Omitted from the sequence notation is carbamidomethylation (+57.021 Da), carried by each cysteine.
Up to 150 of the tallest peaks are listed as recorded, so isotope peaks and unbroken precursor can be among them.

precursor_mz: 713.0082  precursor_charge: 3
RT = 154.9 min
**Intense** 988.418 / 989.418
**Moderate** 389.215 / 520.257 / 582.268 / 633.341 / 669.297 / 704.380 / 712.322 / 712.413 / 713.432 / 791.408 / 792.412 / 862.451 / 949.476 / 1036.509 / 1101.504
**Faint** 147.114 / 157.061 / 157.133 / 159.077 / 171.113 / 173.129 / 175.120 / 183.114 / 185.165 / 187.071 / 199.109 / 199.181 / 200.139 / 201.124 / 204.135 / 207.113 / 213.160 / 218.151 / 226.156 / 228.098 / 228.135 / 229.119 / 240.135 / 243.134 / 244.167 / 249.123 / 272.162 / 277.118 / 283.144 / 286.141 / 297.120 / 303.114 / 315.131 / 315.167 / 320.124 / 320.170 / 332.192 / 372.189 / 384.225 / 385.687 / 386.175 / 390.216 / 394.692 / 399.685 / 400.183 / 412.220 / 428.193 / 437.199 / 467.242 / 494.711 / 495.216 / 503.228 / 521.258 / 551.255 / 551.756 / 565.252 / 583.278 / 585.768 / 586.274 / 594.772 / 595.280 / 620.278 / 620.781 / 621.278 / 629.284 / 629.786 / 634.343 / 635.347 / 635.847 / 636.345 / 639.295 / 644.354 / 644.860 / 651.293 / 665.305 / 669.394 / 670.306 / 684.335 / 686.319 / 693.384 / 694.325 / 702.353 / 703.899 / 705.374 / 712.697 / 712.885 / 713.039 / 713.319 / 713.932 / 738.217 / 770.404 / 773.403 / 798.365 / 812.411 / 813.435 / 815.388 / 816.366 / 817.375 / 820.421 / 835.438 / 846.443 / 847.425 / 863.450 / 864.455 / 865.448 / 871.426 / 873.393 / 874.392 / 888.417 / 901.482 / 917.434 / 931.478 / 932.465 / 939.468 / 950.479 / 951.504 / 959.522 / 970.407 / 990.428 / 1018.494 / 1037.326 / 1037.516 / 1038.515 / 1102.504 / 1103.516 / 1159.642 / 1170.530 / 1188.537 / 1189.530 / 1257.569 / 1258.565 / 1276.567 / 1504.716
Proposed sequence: RYFDSFGDLSSASAIMGNAK (99%)
Formula: C93H141N25O31S; Monoisotopic mass: 2135.9946 Da; Backbone bonds with an ion: 18 of 19; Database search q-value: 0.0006; Neutral mass: 2136.003 Da; Residues the ladder does not order: R1-Y2
Ions assigned:
ion	m/z
y1	147.114
internal SA	159.077
y2-H2O	200.139
y2-NH3	201.124
y2	218.151
internal DL	229.119
internal SAI	272.162
internal GDL	286.141
internal MGN	303.114
y3-NH3	315.167
internal FGD	320.124
b2	320.170
y3	332.192
y4-NH3	372.189
y4	389.215
y4 iso1	390.216
b6-H2O++	399.685
b6-H2O++ iso1	400.183
b7-H2O++	428.193
b7++	437.199
b3	467.242
b8++	494.711
b8++ iso1	495.216
y5-NH3	503.228
y5	520.257
y5 iso1	521.258
b9++	551.255
b9++ iso1	551.756
b4	582.268
b10-H2O++	585.768
b10-H2O++ iso1	586.274
b10++	594.772
b11-H2O++	629.284
b11-H2O++ iso1	629.786
y6	633.341
y6 iso1	634.343
y6 iso2	635.347
y6 iso3	636.345
b5-H2O	651.293
b5	669.297
b5 iso1	670.306
y7	704.380
y8-H2O	773.403
y8	791.408
y8 iso1	792.412
b6-H2O	798.365
b6	816.366
b6 iso1	817.375
y9	862.451
y9 iso1	863.450
y9 iso2	864.455
b7	873.393
b7 iso1	874.392
y10-H2O	931.478
y10	949.476
y10 iso1	950.479
b8-H2O	970.407
b8	988.418
b8 iso1	989.418
b8 iso2	990.428
y11-H2O	1018.494
y11	1036.509
y11 iso1	1037.516
y11 iso2	1038.515
b9	1101.504
b9 iso1	1102.504
b9 iso2	1103.516
b10-H2O	1170.530
b10	1188.537
b11-H2O	1257.569
b11-H2O iso1	1258.565

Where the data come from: Source species: Mus musculus. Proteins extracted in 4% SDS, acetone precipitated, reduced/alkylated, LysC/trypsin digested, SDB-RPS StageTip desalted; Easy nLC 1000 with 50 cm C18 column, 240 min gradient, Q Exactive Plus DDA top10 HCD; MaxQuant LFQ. Conditions of this sample: material: primary hepatocytes; genotype: liver-specific Cluh knockout. The protease used was trypsin. Precursor fragmentation: HCD.